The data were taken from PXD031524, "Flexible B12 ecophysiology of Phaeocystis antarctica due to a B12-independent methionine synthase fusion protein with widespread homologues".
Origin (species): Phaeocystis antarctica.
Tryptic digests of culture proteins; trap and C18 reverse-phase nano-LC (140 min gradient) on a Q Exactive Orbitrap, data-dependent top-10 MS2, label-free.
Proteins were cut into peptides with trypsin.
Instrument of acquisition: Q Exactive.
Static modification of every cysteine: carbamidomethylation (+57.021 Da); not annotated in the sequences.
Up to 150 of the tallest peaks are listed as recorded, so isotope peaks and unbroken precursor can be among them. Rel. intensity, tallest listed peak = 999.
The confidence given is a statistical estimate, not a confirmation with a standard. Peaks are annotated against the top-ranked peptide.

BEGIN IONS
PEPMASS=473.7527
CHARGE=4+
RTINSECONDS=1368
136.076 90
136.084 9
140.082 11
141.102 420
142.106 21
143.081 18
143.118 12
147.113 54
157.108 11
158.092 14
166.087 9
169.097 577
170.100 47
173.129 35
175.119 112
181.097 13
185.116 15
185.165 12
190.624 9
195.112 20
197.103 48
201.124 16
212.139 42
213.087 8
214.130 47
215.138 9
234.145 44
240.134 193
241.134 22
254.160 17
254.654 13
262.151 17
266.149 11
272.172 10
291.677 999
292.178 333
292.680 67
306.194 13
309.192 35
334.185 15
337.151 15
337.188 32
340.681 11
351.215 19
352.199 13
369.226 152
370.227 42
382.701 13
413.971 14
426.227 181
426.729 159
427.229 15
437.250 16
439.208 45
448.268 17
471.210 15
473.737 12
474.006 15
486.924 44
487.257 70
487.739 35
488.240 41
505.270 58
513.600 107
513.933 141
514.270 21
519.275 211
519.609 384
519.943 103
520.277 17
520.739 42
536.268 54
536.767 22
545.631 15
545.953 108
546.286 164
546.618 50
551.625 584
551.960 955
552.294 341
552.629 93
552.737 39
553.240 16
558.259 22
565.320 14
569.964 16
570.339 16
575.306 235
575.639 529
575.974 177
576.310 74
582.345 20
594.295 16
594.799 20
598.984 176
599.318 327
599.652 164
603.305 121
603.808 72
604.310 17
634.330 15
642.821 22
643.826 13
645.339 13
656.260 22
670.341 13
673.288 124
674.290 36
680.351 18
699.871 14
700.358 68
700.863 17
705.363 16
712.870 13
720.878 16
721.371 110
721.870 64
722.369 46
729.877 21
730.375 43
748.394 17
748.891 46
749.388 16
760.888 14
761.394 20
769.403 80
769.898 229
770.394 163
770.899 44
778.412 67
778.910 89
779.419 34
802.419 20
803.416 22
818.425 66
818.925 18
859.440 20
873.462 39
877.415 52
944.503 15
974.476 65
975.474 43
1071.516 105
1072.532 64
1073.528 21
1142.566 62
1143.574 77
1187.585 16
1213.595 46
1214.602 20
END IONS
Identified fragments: y5(2+) = 291.677, y16(3+) isotope = 551.960, y16(3+) = 551.625, b2 = 169.097, a2 = 141.102, y15(3+) isotope = 519.609, y16(3+) 2nd isotope = 552.294, y5(2+) isotope = 292.178, y18(3+) isotope = 599.318, y17(3+) = 575.306, y15-NH3(2+) = 769.898, y15(3+) = 519.275, b3 = 240.134, y8(2+) = 426.227, y18(3+) = 598.984, y18(3+) 2nd isotope = 599.652, y15-NH3(2+) isotope = 770.394, y8(2+) isotope = 426.729, y3 = 369.226, y12(2+) = 603.305, y1 = 175.119, y14-NH3(2+) = 721.371, y15(3+) 2nd isotope = 519.943, y16(3+) 3rd isotope = 552.629, y15(2+) isotope = 778.910, y15-H2O(2+) = 769.403, y12(2+) isotope = 603.808, y14(3+) isotope = 487.257, y15(2+) = 778.412, y5(2+) 2nd isotope = 292.680, y16-NH3(2+) = 818.425, y14-NH3(2+) isotope = 721.870, b2 isotope = 170.100, int(GR) = 214.130, y14-NH3(2+) 2nd isotope = 722.369, y15-NH3(2+) 2nd isotope = 770.899, y14(3+) = 486.924, y3 isotope = 370.227, a3 = 212.139, a4 = 309.192, y15(2+) 2nd isotope = 779.419, b4 = 337.188, y14(2+) = 729.877, a2 isotope = 142.106, int(PP) = 195.112, y12-H2O(2+) isotope = 594.799, b18(2+) = 859.440, y5 = 582.345, y3-H2O = 351.215, y16-NH3(2+) isotope = 818.925, int(AA) = 143.081, y6-NH3 = 680.351, y12(2+) 2nd isotope = 604.310, y2-H2O = 254.160, y15(3+) 3rd isotope = 520.277, int(PPPR) = 448.268, y12-H2O(2+) = 594.295, y14-H2O(2+) = 720.878, y12-H2O = 1187.585, y8(2+) 2nd isotope = 427.229, y3(2+) = 185.116, y5-NH3 = 565.320, y1-NH3 = 158.092, y16(4+) = 413.971, y4-NH3(2+) = 254.654, y3-NH3 = 352.199, y1-H2O = 157.108, int(APP) = 266.149, y6-NH3(2+) = 340.681, y2 = 272.172, int(PD) = 213.087
Peptide: PAAPPPRPGAEGPDGRPPR, probability 99%
Mods: none; Molecular formula: C82H130N28O24; Bonds covered: 11 of 18; Taxon: Phaeocystis antarctica; Neutral mass: 1890.982 Da; Residues the ladder does not order: P6-R7, P8-E11, G12-D14, G15-R16